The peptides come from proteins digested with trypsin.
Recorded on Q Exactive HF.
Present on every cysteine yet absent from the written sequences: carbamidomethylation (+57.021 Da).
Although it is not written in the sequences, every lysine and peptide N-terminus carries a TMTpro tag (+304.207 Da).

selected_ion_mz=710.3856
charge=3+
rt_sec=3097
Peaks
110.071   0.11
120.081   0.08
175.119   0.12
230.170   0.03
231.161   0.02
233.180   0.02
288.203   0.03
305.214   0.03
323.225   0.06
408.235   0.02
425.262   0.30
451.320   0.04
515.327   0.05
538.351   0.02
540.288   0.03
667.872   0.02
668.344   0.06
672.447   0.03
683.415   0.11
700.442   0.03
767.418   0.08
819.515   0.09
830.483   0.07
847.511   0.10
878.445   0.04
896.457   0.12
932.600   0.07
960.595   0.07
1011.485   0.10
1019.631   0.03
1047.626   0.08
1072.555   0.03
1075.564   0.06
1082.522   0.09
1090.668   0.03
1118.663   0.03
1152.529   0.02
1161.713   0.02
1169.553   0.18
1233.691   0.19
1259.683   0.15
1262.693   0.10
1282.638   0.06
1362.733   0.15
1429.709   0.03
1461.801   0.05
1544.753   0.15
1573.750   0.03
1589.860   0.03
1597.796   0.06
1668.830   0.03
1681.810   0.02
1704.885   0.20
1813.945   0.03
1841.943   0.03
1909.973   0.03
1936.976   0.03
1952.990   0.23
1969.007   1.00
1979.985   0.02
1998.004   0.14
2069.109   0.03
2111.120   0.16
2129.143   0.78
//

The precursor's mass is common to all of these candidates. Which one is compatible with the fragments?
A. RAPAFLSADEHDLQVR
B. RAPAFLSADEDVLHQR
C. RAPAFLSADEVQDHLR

Option C. Number of matched b and y ions: 19 for A, 18 for B and 26 for C.

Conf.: 0.99
Annotation: immonium H (110.071), immonium F (120.081), y1 (175.119), b1^2 (231.161), y2 (288.203), tag ion (305.214), y3-17 (408.235), y3 (425.262), b2-17 (515.327), y4 (540.288), y5 (668.344), a4 (672.447), b4-17 (683.415), b4 (700.442), y6 (767.418), a5 (819.515), b5-17 (830.483), b5 (847.511), y7-18 (878.445), y7 (896.457), a6 (932.600), b6 (960.595), y8 (1011.485), a7 (1019.631), b7 (1047.626), y9 (1082.522), a8 (1090.668), b8 (1118.663), y10-17 (1152.529), y10 (1169.553), b9 (1233.691), y11 (1282.638), b10 (1362.733), y12 (1429.709), b11 (1461.801), b12 (1589.860), y14 (1597.796), y15 (1668.830), b13 (1704.885), a14 (1813.945), b14 (1841.943), prec (2129.143)